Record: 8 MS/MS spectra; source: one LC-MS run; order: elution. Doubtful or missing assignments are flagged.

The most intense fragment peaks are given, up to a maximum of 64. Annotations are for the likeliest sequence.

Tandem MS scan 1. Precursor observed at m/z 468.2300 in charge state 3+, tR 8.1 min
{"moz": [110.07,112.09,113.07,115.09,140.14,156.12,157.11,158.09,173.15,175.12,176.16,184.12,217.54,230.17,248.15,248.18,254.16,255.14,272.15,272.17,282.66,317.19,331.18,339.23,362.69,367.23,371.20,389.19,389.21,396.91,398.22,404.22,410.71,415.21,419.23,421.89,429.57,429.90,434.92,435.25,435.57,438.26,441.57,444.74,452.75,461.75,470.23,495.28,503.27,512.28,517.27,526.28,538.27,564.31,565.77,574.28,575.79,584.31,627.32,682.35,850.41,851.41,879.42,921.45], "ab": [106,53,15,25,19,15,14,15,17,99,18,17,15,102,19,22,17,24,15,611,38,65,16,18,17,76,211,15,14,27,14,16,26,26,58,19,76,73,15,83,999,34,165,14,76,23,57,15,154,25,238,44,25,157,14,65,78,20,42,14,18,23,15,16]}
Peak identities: 175.12 y1 +R, 272.17 y2 +P, 371.20 y6++, 367.23 b1 +(+229.16)-H, 184.12 b1++, 438.26 b2 +A, 495.28 b3 +G, 248.15 b3++, 157.11 y1-H2O, 158.09 y1-NH3, 254.16 y2-H2O, 255.14 y2-NH3, 627.32 y5-NH3, 362.69 y6-NH3++, 564.31 b4-H3PO4, 282.66 b4-H3PO4++, 331.18 b5-H3PO4++, 452.75 b7-H3PO4++, 517.27 b8-H3PO4++, 339.23 a1, 435.57 precursor-H3PO4+++, 470.23 PSRE internal, 110.07 immonium H, 112.09 immonium R-NH3, 230.17 tag ion
Candidate: (+229.16)-HAGS(+79.97)PSREPR
How sure: 98%

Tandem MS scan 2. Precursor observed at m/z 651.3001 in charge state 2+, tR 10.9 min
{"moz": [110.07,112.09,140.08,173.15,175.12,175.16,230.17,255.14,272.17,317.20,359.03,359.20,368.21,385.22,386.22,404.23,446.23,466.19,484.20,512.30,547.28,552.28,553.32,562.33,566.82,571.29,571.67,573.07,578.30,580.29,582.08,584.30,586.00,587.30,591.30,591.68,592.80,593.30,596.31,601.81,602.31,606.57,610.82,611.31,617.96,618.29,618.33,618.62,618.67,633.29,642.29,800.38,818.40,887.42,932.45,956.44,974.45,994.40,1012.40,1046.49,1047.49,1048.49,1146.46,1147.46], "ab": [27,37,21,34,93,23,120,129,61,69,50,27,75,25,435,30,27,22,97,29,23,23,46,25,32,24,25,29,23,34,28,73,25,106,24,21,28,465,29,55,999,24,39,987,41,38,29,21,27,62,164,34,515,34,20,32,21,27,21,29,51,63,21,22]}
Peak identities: 175.12 y1 +R, 272.17 y2 +P, 359.20 y3 +S, 446.23 y4 +S, 547.28 y5 +T, 818.40 y8 +PSS, 317.20 b1 +(+229.16)-S, 484.20 b2 +S(+79.97), 255.14 y2-NH3, 800.38 y8-H2O, 887.42 y9-H3PO4, 386.22 b2-H3PO4, 466.19 b2-H2O, 932.45 b8-H3PO4, 1012.40 b8-H2O, 602.31 precursor-H3PO4++, 642.29 precursor-H2O++, 112.09 immonium R-NH3, 230.17 tag ion
Candidate: (+229.16)-SS(+79.97)PSSTSSPR
How sure: 99%

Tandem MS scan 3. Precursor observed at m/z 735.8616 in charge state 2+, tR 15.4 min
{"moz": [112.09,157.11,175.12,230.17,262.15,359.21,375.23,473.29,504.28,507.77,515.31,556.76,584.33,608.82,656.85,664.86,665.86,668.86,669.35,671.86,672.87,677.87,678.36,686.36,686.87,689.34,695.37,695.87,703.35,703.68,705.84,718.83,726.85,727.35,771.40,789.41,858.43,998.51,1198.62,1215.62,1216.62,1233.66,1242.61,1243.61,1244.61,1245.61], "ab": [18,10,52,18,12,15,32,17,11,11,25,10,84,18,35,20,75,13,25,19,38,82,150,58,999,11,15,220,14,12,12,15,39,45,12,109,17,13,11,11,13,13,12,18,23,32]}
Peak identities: 175.12 y1 +R, 262.15 y2 +S, 375.23 y3 +L, 504.28 y4 +E, 789.41 y7 +PST, 556.76 y9++ +RS(+79.97), 359.21 b1 +(+229.16)-E, 515.31 b2 +R, 157.11 y1-H2O, 771.40 y7-H2O, 858.43 y8-H3PO4, 507.77 y9-H3PO4++, 584.33 b3-H3PO4, 998.51 b7-H3PO4, 1198.62 b9-H3PO4, 686.87 precursor-H3PO4++, 726.85 precursor-H2O++, 727.35 precursor-NH3++, 112.09 immonium R-NH3, 230.17 tag ion
Candidate: (+229.16)-ERS(+79.97)PSTELSR
How sure: 98%

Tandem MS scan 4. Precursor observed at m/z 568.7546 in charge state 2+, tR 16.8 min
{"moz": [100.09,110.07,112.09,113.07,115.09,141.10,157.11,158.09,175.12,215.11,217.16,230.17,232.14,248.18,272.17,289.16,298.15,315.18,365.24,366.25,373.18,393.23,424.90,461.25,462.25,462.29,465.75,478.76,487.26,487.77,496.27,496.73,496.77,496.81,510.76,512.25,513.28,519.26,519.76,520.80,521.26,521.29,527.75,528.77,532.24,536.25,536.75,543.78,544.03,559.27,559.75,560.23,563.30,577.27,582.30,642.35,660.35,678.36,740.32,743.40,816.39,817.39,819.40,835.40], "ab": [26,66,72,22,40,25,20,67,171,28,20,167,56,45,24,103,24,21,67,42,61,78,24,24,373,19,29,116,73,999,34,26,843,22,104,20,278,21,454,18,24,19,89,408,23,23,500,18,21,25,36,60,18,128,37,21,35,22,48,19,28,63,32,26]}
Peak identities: 175.12 y1 +R, 232.14 y2 +G, 577.27 y5 +PTM(+15.99), 393.23 b1 +(+229.16)-Y, 560.23 b2 +S(+79.97), 157.11 y1-H2O, 158.09 y1-NH3, 215.11 y2-NH3, 315.18 y3-CH4SO, 513.28 y5-CH4SO, 559.27 y5-H2O, 462.25 b2-H3PO4, 660.35 b4-H3PO4, 740.32 b4-H2O, 365.24 a1, 532.24 a2, 519.76 precursor-H3PO4++, 536.75 precursor-CH4SO++, 559.75 precursor-H2O++, 112.09 immonium R-NH3, 230.17 tag ion
Candidate: (+229.16)-YS(+79.97)PTM(+15.99)GR
How sure: 99%

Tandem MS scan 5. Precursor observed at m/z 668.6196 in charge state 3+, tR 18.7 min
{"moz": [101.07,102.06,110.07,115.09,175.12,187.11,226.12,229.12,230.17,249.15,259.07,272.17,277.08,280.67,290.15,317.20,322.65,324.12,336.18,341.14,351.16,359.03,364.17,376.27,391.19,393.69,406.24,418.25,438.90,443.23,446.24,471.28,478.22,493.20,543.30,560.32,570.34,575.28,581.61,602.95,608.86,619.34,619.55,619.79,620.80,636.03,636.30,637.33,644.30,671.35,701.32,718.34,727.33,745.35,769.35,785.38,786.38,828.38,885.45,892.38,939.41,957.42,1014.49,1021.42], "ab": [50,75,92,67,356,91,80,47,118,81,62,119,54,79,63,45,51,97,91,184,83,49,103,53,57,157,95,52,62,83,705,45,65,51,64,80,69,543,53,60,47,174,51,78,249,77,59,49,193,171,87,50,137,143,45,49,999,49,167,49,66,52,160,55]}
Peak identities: 175.12 y1 +R, 290.15 y2 +D, 391.19 y3 +T, 478.22 y4 +S, 575.28 y5 +P, 317.20 b1 +(+229.16)-S, 446.24 b2 +E, 543.30 b3 +P, 671.35 b4 +Q, 786.38 b5 +D, 885.45 b6 +V, 1014.49 b7 +E, 644.30 y6-H3PO4, 322.65 y6-H3PO4++, 745.35 y7-H3PO4, 892.38 y8-H3PO4, 1021.42 y9-H3PO4, 769.35 b5-NH3, 418.25 a2, 226.12 PQ internal, 229.12 VE internal, 259.07 EM(+15.99)-H2O internal, 277.08 EM(+15.99) internal, 341.14 PQD internal, 101.07 immonium Q, 102.06 immonium E, 230.17 tag ion
Candidate: (+229.16)-SEPQDVEM(+15.99)TS(+79.97)PSTDR
How sure: 99%

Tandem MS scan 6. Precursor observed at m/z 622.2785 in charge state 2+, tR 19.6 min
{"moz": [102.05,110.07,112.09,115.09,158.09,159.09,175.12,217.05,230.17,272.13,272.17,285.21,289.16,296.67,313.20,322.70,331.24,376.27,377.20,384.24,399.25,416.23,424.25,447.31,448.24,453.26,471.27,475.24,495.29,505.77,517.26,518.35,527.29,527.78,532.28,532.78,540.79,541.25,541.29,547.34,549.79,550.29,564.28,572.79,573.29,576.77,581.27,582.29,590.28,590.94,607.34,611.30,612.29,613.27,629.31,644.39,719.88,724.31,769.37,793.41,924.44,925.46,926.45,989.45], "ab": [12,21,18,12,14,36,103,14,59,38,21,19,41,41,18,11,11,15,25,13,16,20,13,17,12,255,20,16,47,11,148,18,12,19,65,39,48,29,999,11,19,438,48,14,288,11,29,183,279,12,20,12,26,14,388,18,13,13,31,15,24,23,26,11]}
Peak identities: 175.12 y1 +R, 289.16 y2 +N, 475.24 y3 +W, 629.31 y5 +PG, 377.20 b1 +(+229.16)-M(+15.99), 448.24 b2 +A, 158.09 y1-NH3, 272.13 y2-NH3, 612.29 y5-NH3, 769.37 y7-H3PO4, 384.24 b2-CH4SO, 517.26 b3-H3PO4, 573.29 precursor-H3PO4++, 590.28 precursor-CH4SO++, 613.27 precursor-H2O++, 112.09 immonium R-NH3, 159.09 immonium W, 230.17 tag ion
Candidate: (+229.16)-M(+15.99)AS(+79.97)PGWNR
How sure: 99%

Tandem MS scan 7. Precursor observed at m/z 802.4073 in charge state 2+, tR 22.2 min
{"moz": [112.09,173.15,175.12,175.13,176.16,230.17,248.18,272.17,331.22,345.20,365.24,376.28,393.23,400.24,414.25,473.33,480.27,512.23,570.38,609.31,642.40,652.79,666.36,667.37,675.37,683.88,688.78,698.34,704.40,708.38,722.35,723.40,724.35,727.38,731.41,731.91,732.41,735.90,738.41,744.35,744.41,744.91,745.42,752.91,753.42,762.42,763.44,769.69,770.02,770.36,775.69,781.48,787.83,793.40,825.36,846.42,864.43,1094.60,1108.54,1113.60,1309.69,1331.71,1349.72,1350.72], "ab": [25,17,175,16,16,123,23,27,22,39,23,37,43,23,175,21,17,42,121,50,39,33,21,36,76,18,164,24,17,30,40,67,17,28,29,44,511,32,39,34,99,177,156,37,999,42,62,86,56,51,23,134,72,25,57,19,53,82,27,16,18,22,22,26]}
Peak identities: 175.12 y1 +R, 331.22 y2 +R, 642.40 y5 +PTL, 393.23 b1 +(+229.16)-Y, 480.27 b2 +S, 609.31 b3 +E, 708.38 b4 +V, 1113.60 y10-H3PO4, 864.43 b6-H3PO4, 1331.71 b10-H3PO4, 666.36 b10-H3PO4++, 365.24 a1, 753.42 precursor-H3PO4++, 793.40 precursor-H2O++, 112.09 immonium R-NH3, 230.17 tag ion
Candidate: (+229.16)-YSEVSS(+79.97)PTLRR
How sure: 80%
Competing matches: (+229.16)-YSEVS(+79.97)SPTLRR 15%
The fragments leave the site open.

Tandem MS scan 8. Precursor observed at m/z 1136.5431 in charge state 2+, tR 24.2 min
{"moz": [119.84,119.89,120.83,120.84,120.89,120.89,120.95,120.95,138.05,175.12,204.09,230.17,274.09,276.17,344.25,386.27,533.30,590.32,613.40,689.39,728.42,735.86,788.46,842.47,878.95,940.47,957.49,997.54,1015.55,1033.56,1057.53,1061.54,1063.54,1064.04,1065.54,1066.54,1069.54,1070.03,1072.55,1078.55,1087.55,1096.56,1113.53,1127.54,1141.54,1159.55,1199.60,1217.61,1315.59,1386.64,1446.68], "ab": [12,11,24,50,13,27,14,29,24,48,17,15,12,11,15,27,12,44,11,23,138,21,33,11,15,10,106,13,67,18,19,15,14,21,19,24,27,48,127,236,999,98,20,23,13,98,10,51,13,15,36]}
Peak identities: 175.12 y1 +R, 276.17 y2 +T, 533.30 y5 +GTV, 590.32 y6 +G, 689.39 y7 +V, 788.46 y8 +V, 1113.53 y11 +ASS(+79.97), 1315.59 y13 +SD, 386.27 b1 +(+229.16)-R, 613.40 b3 +LN, 728.42 b4 +D, 842.47 b5 +N, 957.49 b6 +D, 1159.55 b8 +SD, 1015.55 y11-H3PO4, 1217.61 y13-H3PO4, 1446.68 y15-H3PO4, 940.47 b6-NH3, 1141.54 b8-H2O, 1386.64 b11-H3PO4, 1087.55 precursor-H3PO4++, 1127.54 precursor-H2O++, 230.17 tag ion
Candidate: (+229.16)-RLNDNDSDASS(+79.97)VVGGTVTR
How sure: 55%
Competing matches: (+229.16)-RLNDNDSDAS(+79.97)SVVGGTVTR 40%
The fragments leave the site open.

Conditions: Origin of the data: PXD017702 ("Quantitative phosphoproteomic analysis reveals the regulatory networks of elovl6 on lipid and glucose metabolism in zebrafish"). Material from Danio rerio was analysed. Recorded for this sample: material: liver; extract: IMAC phosphopeptide enrichment; tmt mix: wild type and elovl6 knockout livers. Digested with trypsin. Fragmentation by HCD; spectra measured on Q Exactive Plus.